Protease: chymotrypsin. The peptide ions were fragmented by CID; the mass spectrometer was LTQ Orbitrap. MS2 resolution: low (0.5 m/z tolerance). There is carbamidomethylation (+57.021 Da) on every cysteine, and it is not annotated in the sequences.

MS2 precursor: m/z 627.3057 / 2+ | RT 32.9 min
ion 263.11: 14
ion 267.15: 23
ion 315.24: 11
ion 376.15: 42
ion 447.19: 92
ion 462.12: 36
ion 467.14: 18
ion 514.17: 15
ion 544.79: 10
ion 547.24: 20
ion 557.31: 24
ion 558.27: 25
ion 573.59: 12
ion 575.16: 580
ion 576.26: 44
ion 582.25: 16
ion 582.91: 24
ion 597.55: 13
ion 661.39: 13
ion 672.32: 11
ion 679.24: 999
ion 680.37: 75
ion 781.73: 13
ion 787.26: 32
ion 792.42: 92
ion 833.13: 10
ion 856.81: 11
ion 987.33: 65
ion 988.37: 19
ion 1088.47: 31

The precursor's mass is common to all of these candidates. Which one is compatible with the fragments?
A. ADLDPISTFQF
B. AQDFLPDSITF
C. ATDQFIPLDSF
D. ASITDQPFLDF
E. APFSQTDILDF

B
Ion types: b and y; matched: 1 for A, 12 for B, 1 for C, 1 for D and 1 for E.

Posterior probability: 0.99
Matched peaks: y2 (267.15); b4 (462.12); y4 (467.14); a5 (547.24); b5-H2O (557.31); b5-NH3 (558.27); b5 (575.16); b5 M+1 (576.26); y6 (679.24); y6 M+1 (680.37); b7 (787.26); y7 (792.42); b9 (987.33); b9 M+1 (988.37); b10 (1088.47)